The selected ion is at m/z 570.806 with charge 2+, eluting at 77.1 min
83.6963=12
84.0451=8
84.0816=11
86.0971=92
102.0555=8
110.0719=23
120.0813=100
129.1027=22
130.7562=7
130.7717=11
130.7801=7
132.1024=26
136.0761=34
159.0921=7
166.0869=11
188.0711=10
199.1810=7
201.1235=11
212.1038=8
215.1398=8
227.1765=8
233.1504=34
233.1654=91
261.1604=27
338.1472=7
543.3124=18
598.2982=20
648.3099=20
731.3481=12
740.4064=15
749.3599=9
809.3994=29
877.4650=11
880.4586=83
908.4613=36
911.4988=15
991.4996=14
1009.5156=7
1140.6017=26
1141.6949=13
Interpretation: FLAEHPNVTL
Posterior probability: 0.99
Elemental formula: C53H81N13O15; Calculated mass: 1139.5975 Da; Share of listed intensity explained: 73%; Bond coverage: 5 of 9; Observed mass: 1139.597 Da
Explained peaks: 84.0451 = imm E-18, 86.0971 = imm L/I, 102.0555 = imm E, 110.0719 = imm H, 120.0813 = imm F, 132.1024 = y1, 201.1235 = int VT, 212.1038 = int PN, 215.1398 = y2-18, 233.1504 = y2, 233.1654 = a2, 261.1604 = b2, 338.1472 = int AEH, 543.3124 = y5, 598.2982 = b5, 809.3994 = b7, 880.4586 = y8, 908.4613 = b8, 991.4996 = b9-18, 1009.5156 = b9, 1140.6017 = precursor

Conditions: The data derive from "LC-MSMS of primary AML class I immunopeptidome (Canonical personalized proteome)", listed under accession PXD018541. Material from Homo sapiens was analysed. The sample: material: xenograft tumor from NSG mouse; clinical group: acute myeloid leukemia; extract: MHC class I peptides. Measurement was carried out with no protease digestion. Instrument = Q Exactive HF.